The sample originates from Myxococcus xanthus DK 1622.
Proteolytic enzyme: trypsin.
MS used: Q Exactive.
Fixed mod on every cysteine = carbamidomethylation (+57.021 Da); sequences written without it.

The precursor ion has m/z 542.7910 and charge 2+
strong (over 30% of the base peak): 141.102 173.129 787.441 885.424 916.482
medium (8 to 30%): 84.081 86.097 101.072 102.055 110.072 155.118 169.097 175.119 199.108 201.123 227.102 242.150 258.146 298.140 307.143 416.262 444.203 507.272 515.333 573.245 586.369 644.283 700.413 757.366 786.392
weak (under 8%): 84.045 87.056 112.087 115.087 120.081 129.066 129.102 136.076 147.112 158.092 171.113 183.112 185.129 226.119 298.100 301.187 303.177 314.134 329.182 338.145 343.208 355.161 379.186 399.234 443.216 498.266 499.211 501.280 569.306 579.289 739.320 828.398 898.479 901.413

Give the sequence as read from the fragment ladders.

In neutral form, the 2+ precursor at m/z 542.7910 has a mass of 1083.567 Da.

Series: y; read from: C-terminus; start: water plus a proton (19.018):
y1 175.119: +156.101 = R
y2 303.177: +128.058 = Q
y3 416.262: +113.085 = L/I
y4 515.333: +99.071 = V
y5 586.369: +71.036 = A
y6 700.413: +114.044 = N
y7 787.441: +87.028 = S
y8 916.482: +129.041 = E
The last y ion falls 168.09 short of MH+, which corresponds to maybe A + P; order not shown

b-ion series, N-terminus onward, starting at 1.007 (a proton):
b2 169.097: +168.090 = maybe A + P; order not shown
b3 298.140: +129.043 = E
b5 499.211: +201.071 = maybe N + S; order not shown

What the steps support is <gap 168.090>ESNAVLQR; they leave the rest open. Mass does not tell L from I, so L stands for either.

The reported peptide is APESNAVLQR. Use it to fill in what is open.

Gap 168.090 -> AP (168.090)
The peptide's calculated mass is 1083.567 Da.

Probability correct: 0.99
Ion assignments:
| m/z | ion |
|---|---|
| 84.05 | imm(E-H2O) |
| 86.10 | imm(L/I) |
| 87.06 | imm(N) |
| 101.07 | imm(Q) |
| 102.06 | imm(E) |
| 112.09 | imm(R-NH3) |
| 141.10 | a2 |
| 158.09 | y1-NH3 |
| 169.10 | b2 |
| 175.12 | y1 |
| 298.14 | b3 |
| 303.18 | y2 |
| 314.13 | internal PES |
| 399.23 | y3-NH3 |
| 416.26 | y3 |
| 498.27 | y9-H2O++ |
| 499.21 | b5 |
| 507.27 | y9++ |
| 515.33 | y4 |
| 586.37 | y5 |
| 700.41 | y6 |
| 787.44 | y7 |
| 898.48 | y8-H2O |
| 916.48 | y8 |
Probable second peptide in the scan: SLGALAEHCK/2 at m/z 543.28, with y1 147.11, b2 201.12, b3 258.15, y2 307.14, b4 329.18, y3 444.20, y4 573.25, y5 644.28, y6 757.37, y7 828.40, y8 885.42